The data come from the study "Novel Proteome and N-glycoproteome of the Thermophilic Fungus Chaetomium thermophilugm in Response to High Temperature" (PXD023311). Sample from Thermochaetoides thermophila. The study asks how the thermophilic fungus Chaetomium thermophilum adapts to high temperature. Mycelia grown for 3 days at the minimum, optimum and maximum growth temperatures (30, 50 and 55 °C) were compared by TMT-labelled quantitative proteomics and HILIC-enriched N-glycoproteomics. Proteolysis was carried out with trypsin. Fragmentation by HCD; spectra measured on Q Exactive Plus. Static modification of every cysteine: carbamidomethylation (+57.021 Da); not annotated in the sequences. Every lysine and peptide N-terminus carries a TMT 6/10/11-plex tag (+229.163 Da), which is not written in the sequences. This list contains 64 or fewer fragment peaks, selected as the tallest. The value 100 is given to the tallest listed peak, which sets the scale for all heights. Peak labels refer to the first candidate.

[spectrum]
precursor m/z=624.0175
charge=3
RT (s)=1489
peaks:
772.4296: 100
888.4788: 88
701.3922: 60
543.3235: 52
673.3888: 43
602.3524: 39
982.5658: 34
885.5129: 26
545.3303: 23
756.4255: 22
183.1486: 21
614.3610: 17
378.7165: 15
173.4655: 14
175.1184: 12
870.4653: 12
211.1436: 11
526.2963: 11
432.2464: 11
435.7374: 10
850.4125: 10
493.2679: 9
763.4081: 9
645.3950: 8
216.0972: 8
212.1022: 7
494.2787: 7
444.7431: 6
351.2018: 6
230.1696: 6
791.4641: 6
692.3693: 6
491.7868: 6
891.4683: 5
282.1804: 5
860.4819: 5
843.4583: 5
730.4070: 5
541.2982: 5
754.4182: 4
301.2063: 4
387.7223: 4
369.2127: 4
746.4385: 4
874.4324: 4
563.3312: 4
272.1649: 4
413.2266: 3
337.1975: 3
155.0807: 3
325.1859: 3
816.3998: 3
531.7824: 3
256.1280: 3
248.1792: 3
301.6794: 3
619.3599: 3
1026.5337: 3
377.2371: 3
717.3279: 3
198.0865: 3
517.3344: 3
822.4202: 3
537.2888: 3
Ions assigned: 175.1184 y1 | 543.3235 y5 | 272.1649 y5^2 | 614.3610 y6 | 701.3922 y7 | 351.2018 y7^2 | 772.4296 y8 | 885.5129 y9 | 982.5658 y10 | 491.7868 y10^2 | 301.2063 b1 | 432.2464 b2 | 545.3303 b3 | 602.3524 b4 | 673.3888 b5 | 888.4788 b7 | 526.2963 y5-NH3 | 754.4182 y8-H2O | 756.4255 b6-H2O | 870.4653 b7-H2O | 517.3344 a3 | 645.3950 a5 | 860.4819 a7 | 155.0807 int. PG | 183.1486 int. PL-CO | 198.0865 int. TN-H2O | 211.1436 int. PL | 212.1022 int. NP | 216.0972 int. TN | 256.1280 int. SAP | 282.1804 int. PLA | 325.1859 int. NPL | 369.2127 int. PLAS | 230.1696 tag ion
Peptide: AMLGATNPLASAPGTIR
Estimated probability: 99%
Precursor mass error: -2.0 ppm; Intensity explained: 80%; Bonds covered: 12 of 16; Protein match: Nucleoside diphosphate kinase (CTHT_0064950, G0SG41); Location: 89-105; Precursor neutral mass: 1869.031 Da; Order not fixed by the main ion series: T6-N7, P13-I16